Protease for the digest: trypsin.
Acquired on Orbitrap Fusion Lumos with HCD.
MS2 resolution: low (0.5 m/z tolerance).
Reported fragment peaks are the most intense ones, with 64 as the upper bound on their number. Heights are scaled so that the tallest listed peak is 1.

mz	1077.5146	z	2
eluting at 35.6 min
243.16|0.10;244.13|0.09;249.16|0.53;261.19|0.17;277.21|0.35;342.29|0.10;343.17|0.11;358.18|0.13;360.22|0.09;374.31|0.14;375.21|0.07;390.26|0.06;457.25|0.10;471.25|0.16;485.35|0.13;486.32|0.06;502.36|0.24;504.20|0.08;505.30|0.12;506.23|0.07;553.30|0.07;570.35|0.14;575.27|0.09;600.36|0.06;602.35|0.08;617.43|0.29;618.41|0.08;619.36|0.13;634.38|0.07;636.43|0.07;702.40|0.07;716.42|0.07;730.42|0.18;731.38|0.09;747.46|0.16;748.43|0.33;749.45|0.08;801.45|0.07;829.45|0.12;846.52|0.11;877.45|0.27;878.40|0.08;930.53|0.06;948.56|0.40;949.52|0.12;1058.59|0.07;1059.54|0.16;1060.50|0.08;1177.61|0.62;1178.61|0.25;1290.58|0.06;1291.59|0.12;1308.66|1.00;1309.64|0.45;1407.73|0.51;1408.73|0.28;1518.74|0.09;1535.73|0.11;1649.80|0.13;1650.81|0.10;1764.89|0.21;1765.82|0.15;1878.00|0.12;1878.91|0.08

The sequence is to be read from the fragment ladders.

A precursor at m/z 1077.5146 with charge 2+ means a neutral mass of 2153.015 Da.

Take water plus a proton (19.018) as the start and read the y series from the C-terminus:
y2 261.19: +242.17 = possibly E + L/I, or K/Q + N (order not shown)
y3 374.31: +113.12 = L/I
y4 502.36: +128.05 = K/Q
y5 617.43: +115.07 = D
y6 748.43: +131.00 = M
y7 877.45: +129.02 = E
y8 948.56: +71.11 = A
y10 1177.61: +229.05 = possibly D + N, or K/Q + T (order not shown)
y11 1308.66: +131.05 = M
y12 1407.73: +99.07 = V
y13 1535.73: +128.00 = K/Q
y14 1649.80: +114.07 = N
y15 1764.89: +115.09 = D
y16 1878.00: +113.11 = L/I
Remainder from the last y ion to MH+: 276.02 = possibly E + F, or E + M(+15.99), or L/I + Y (order not shown)

The b-ion series, read from the N-terminus, with a start of 1.007 (one proton):
b2 277.21: +276.20 = possibly E + F, or E + M(+15.99), or L/I + Y (order not shown)
b3 390.26: +113.05 = L/I
b4 505.30: +115.04 = D
b5 619.36: +114.06 = N
b6 747.46: +128.10 = K/Q
b7 846.52: +99.06 = V

What the steps support is {276.20}LDN(K/Q)VM{229.05}AEMD(K/Q)L{242.17}; they leave the rest open. Any L could be I.

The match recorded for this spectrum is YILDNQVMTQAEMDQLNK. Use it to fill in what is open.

Gap 276.20 -> YI (276.147)
Gap 229.05 -> TQ (229.106)
Gap 242.17 -> NK (242.138)
Peptide mass: 2153.013 Da (calculated).

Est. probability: 99%
Peak annotations:
m/z 1308.66: y11
m/z 1177.61: y10
m/z 249.16: a2
m/z 1407.73: y12
m/z 1309.64: y11 M+1
m/z 948.56: y8
m/z 277.21: b2
m/z 748.43: y6
m/z 617.43: y5
m/z 1408.73: y12 M+1
m/z 877.45: y7
m/z 1178.61: y10 M+1
m/z 502.36: y4
m/z 1764.89: y15
m/z 730.42: b6-NH3 or y6-H2O
m/z 261.19: y2
m/z 1059.54: y9-NH3
m/z 747.46: b6
m/z 1765.82: y15 M+1
m/z 374.31: y3
m/z 1649.80: y14
m/z 619.36: b5
m/z 485.35: y4-NH3
m/z 1291.59: y11-NH3
m/z 1878.00: y16
m/z 829.45: b7-NH3
m/z 505.30: b4
m/z 1535.73: y13
m/z 846.52: b7
m/z 243.16: y2-H2O
m/z 1650.81: y14 M+1
m/z 1518.74: y13-NH3
m/z 602.35: b5-NH3
m/z 749.45: y6 M+1
m/z 878.40: y7 M+1
m/z 1878.91: y16 M+1
m/z 618.41: y5 M+1
m/z 1058.59: y9-H2O
m/z 1290.58: y11-H2O
m/z 600.36: y5-NH3
m/z 390.26: b3